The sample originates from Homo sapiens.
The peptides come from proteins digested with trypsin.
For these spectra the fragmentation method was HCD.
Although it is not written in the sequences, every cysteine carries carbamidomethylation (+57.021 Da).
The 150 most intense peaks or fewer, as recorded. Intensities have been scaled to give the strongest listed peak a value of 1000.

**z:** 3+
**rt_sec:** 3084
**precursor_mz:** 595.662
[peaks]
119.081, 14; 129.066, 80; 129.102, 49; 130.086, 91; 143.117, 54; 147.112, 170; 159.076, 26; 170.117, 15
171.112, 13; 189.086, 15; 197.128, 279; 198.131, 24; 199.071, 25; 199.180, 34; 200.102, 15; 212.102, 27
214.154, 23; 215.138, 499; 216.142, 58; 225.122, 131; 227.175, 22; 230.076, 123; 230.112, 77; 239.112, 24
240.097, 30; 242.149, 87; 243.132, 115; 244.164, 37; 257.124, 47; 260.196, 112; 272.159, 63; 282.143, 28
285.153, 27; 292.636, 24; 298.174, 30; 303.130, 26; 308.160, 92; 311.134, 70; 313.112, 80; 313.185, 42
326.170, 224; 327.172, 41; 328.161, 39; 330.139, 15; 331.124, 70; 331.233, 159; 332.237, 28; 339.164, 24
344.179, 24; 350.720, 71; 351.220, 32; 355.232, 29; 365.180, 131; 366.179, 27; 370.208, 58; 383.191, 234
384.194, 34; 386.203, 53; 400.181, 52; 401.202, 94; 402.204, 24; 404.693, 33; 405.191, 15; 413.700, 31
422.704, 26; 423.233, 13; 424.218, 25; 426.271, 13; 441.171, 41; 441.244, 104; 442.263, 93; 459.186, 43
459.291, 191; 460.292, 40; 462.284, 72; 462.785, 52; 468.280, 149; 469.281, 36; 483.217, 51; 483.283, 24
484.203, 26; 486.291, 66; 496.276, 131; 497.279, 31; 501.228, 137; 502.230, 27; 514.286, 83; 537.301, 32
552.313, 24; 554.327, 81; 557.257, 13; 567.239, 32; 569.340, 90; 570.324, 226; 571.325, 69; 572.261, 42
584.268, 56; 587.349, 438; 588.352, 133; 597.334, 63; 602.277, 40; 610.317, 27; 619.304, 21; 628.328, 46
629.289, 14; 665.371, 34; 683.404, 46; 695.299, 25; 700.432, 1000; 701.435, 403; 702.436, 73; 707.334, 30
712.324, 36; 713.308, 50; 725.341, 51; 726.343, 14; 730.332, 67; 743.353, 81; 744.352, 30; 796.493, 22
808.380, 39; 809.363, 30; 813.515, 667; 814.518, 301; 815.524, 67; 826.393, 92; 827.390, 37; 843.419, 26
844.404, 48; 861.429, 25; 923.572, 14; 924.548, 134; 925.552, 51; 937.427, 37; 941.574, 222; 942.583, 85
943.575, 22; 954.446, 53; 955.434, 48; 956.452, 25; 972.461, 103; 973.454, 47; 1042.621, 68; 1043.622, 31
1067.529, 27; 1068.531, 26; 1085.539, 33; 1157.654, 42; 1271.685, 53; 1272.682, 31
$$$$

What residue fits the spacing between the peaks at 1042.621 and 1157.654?
Measured gap 115.033 versus residue mass 115.027: a match to aspartate (D).

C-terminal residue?
Lysine, symbol K.

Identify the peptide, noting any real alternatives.
EITGINDTQILQQALK
Est. probability: 99%

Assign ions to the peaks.
700.43 -> y6 | 813.52 -> y7 | 215.14 -> a2 | 587.35 -> y5 | 701.44 -> y6 13C | 814.52 -> y7 13C | 383.19 -> b4-H2O | 570.32 -> y5-NH3 | 326.17 -> b3-H2O | 941.57 -> y8 | 459.29 -> y4 | 147.11 -> y1 | 331.23 -> y3 | 924.55 -> y8-NH3 | 588.35 -> y5 13C | 496.28 -> b5-H2O | 225.12 -> b2-H2O | 230.08 -> int(ND) | 243.13 -> b2 | 260.20 -> y2 | 441.24 -> int(LQQA) | 972.46 -> b9 | 401.20 -> b4 | 442.26 -> y4-NH3 | 826.39 -> b8-H2O | 130.09 -> y1-NH3 | 242.15 -> int(QI) | 942.58 -> y8 13C | 514.29 -> b5 | 743.35 -> b7 | 313.11 -> int(NDT-H2O) | 230.11 -> int(TQ) | 702.44 -> y6 13C2 | 350.72 -> y6^2 | 331.12 -> int(NDT) | 571.33 -> y5-NH3 13C | 1042.62 -> y9 | 815.52 -> y7 13C2 | 486.29 -> a5 | 272.16 -> int(ITG) | 370.21 -> int(LQQ) | 216.14 -> a2 13C | 143.12 -> int(GI-CO) | 1271.69 -> y11 | 386.20 -> int(TGIN) | 954.45 -> b9-H2O | 400.18 -> int(GIND) | 725.34 -> b7-H2O | 925.55 -> y8-NH3 13C | 129.10 -> y1-H2O | 844.40 -> b8 | 955.43 -> b9-NH3 | 257.12 -> int(QQ) | 628.33 -> b6 | 683.40 -> y6-NH3 | 1157.65 -> y10 | 313.19 -> int(QAL) | 327.17 -> b3-H2O 13C | 460.29 -> y4 13C | 328.16 -> int(QQA) | 827.39 -> b8-H2O 13C | 199.18 -> int(IL-CO) | 384.19 -> b4-H2O 13C | 1085.54 -> b10 | 351.22 -> y6^2 13C | 1272.68 -> y11 13C | 1043.62 -> y9 13C | 497.28 -> b5-H2O 13C | 744.35 -> b7 13C | 355.23 -> int(QIL) | 332.24 -> y3 13C | 285.15 -> int(GIN) | 212.10 -> int(TQ-H2O) | 1067.53 -> b10-H2O | 610.32 -> b6-H2O | 1068.53 -> b10-H2O 13C | 159.08 -> int(TG) | 344.18 -> b3 | 402.20 -> b4 13C | 214.15 -> int(QI-CO) | 227.18 -> int(IL) | 796.49 -> y7-NH3 | 200.10 -> int(QA) | 726.34 -> b7-H2O 13C | 171.11 -> int(GI)